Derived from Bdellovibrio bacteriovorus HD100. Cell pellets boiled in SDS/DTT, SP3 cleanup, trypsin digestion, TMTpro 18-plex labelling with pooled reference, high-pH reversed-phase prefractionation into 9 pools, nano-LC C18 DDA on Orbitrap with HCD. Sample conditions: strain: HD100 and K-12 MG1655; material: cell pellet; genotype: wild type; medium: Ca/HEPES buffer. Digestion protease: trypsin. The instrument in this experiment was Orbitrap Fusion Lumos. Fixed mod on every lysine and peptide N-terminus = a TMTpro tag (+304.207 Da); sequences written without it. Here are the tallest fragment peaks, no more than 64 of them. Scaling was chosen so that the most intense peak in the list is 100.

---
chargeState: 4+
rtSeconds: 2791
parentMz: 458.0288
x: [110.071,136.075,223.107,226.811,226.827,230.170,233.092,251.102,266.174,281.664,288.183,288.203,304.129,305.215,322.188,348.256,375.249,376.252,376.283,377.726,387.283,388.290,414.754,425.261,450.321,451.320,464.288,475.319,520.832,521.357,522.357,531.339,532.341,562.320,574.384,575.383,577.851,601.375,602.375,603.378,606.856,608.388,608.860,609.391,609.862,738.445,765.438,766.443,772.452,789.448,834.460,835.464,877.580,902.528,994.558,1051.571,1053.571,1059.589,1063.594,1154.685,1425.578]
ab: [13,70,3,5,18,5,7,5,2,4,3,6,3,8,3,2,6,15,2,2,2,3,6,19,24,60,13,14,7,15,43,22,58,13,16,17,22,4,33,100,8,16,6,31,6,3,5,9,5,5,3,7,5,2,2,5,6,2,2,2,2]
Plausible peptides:
#1 NRVPGVINIHHLR - 90%
Elemental formula: C75[13C]7H138N26[15N]2O19
Monoisotopic mass: 1828.0869 Da
Mass error: -0.4 ppm
Protein: Cation efflux system protein (Bd0368, Q6MQU1)
Protein positions: 228-240
Protein's organism: Bdellovibrio bacteriovorus
Neutral mass: 1828.086 Da
Order not fixed by the main ion series: N1-R2, V3-G5, L12-R13
Fragment annotation:
288.203	y2
425.261	y3
562.320	y4
281.664	y4++
789.448	y6
902.528	y7
288.183	b2++
414.754	b5++
464.288	b6++
520.832	b7++
577.851	b8++
377.726	b4-NH3++
110.071	Imm-H
305.215	cleaved tag
Probably mixed in: AVGAYSAK (3+, m/z 458.95): y1 451.320, b2 475.319, y2 522.357, b3 532.341, b4 603.378, y3 609.391, b5 766.443, y4 772.452